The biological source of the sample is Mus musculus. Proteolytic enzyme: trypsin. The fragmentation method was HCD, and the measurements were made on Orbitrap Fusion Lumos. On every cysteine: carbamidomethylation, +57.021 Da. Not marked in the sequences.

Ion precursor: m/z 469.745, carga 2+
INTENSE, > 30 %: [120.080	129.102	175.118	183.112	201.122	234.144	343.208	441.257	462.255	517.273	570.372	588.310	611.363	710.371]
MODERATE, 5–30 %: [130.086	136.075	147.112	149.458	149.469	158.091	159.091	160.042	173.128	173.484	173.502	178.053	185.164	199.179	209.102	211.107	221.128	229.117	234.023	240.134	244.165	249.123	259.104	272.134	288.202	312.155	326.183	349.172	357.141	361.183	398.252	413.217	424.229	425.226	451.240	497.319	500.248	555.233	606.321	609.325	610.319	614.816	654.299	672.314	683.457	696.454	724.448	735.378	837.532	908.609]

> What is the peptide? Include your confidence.
EVTFLDSK [0.99]

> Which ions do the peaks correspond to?
120.080 is imm F; 129.102 is y1-H2O; 130.086 is y1-NH3; 147.112 is y1; 201.122 is a2; 211.107 is b2-H2O; 229.117 is b2; 234.144 is y2; 312.155 is b3-H2O; 349.172 is y3; 462.255 is y4; 609.325 is y5; 710.371 is y6